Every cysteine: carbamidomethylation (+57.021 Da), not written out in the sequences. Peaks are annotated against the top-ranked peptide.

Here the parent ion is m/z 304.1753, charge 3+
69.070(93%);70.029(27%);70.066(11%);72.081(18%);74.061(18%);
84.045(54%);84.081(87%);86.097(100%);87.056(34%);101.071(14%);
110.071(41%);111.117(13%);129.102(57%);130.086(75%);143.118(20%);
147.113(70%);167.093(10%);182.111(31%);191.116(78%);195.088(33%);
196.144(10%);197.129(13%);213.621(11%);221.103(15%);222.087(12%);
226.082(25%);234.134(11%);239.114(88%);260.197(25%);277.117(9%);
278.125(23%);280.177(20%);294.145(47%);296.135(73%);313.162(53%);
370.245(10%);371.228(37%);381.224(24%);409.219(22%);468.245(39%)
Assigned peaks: L/I immonium (86.097), b2 (239.114), K-17 immonium (84.081), y1-17 (130.086), b3 (296.135), y1 (147.113), y1-18 (129.102), Q-17 immonium (84.045), H immonium (110.071), y3-17 (371.228), N immonium (87.056), internal-HG (195.088), y2 (260.197), a4 (381.224), b3-18 (278.125), b4 (409.219), y1^2+ (74.061), b2-18 (221.103), Q immonium (101.071), internal-HG-28 (167.093), y3-18 (370.245)
Best hit: THGINQLK
Chance of being right: 0.99
Molecular formula: C39H67N13O12
Calculated mass: 909.5032 Da
Precursor error: +0.9 ppm
Bond coverage: 5 of 7
Source protein: Ribosomal protein L15 (MEDL_68609, A0A8S3VI04)
Residues: 52-59

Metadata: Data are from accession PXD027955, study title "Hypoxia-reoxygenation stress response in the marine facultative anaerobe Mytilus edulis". The sample derives from Mytilus edulis. The sample: material: digestive gland mitochondria; extract: phosphoprotein enrichment; treatment: hypoxia-reoxygenation (10 min anoxia, 15 min reoxygenation). The peptides result from digestion with trypsin. Recorded on Q Exactive.